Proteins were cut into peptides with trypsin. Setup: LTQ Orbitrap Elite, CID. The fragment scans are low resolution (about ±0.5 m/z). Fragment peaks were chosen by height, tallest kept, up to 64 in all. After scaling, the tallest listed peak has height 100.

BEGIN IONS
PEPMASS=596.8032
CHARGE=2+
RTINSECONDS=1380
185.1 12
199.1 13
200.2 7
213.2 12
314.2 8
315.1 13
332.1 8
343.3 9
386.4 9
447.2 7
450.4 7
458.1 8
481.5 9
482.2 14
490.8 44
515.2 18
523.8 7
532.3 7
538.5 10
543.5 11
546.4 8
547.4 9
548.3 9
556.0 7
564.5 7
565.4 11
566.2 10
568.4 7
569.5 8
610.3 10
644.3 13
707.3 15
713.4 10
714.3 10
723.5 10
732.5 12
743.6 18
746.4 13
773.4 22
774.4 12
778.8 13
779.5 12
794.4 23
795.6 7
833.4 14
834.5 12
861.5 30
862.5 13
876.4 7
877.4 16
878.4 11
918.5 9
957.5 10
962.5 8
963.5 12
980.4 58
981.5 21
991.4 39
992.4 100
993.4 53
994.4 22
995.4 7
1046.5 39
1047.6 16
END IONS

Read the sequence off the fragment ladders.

The precursor at m/z 596.8032, charge 2+, has a neutral mass of 1191.592 Da.

y series from the C-terminal end, starting value H2O + H+ (19.018):
y ion 332.1: +313.1 = a gap (residues unknown)
y ion 746.4: +414.3 = a gap (residues unknown)
y ion 833.4: +87.0 = S
y ion 980.4: +147.0 = F
Delta (MH+ - last y): 212.2 = a gap that may be D + P, or L/I + V (this step gives no order)

b series, reading in from the N-terminus, initial value a proton (1.007):
b2 213.2: +212.2 = a gap that may be D + P, or L/I + V (this step gives no order)
b4 447.2: +234.0 = a gap that may be A + Y, or F + S, or H + P, or M(+15.99) + S (this step gives no order)
b6 732.5: +285.3 = a gap that may be E + R, or V + W (this step gives no order)
b7 861.5: +129.0 = E
b8 918.5: +57.0 = G
b9 1046.5: +128.0 = K/Q
Beyond the last b ion, up to the whole peptide (MH+, less water): 128.1 = K/Q

Reading, N- to C-terminus: [gap 212.2]FS[gap 285.3]EG(K/Q)(K/Q) (unresolved stretches are given as masses).

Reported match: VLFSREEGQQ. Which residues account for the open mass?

VL accounts for the 212.2 gap (calc. 212.152).
RE accounts for the 285.3 gap (calc. 285.144).
The whole peptide comes to 1191.588 Da, against 1191.592 measured.

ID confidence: 99%
Marked peaks: a2 (185.1), b2 (213.2), y3-H2O (314.2), y3-NH3 (315.1), y3 (332.1), b4 (447.2), y8++ (490.8), b9++ (523.8), y9++ (547.4), b6 (732.5), y6 (746.4), y7 (833.4), b7 (861.5), b7 13C (862.5), b8 (918.5), y8-H2O (962.5), y8 (980.4), y8 13C (981.5), b9 (1046.5), b9 13C (1047.6)